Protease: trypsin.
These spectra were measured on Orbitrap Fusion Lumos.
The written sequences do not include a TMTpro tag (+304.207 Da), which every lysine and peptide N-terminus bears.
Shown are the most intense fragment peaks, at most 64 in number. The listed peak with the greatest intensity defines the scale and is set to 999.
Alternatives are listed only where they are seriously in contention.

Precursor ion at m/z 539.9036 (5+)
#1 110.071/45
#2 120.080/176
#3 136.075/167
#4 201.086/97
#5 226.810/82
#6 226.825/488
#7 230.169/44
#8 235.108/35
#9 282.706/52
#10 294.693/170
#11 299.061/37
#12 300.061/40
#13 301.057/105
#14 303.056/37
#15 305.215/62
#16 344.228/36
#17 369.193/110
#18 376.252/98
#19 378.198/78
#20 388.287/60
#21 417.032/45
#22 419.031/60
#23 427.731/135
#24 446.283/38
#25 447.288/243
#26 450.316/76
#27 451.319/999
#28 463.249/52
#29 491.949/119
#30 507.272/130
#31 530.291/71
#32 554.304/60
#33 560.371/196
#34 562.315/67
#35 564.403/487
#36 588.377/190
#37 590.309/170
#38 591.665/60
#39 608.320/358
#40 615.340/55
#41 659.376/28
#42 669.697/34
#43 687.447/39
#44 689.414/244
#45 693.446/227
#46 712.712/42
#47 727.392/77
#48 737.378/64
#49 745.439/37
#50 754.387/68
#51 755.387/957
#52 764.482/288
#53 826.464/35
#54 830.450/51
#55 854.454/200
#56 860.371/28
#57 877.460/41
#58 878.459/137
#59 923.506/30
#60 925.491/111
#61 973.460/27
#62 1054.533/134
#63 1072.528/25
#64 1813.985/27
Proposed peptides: {"AAIEYAIAN[+0.9840]DRDSVTLVHK": 0.85, "something else": 0.15}
Monoisotopic mass: 2694.4838 Da; Precursor mass error: -0.8 ppm; Intensity explained: 34%; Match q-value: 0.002; Neutral mass: 2694.482 Da
Marked peaks:
H immonium	110.071
Y immonium	136.075
y2^2	294.693
intact tag	305.215
y3^2	344.228
b1	376.252
b2	447.288
y1	451.319
y10^3	491.949
y11^3	530.291
b3	560.371
y2	588.377
y13^3	591.665
y14^3	615.340
y15^3	669.697
y3	687.447
b4	689.414
y16^3	712.712
y12^2	830.450
b6	923.506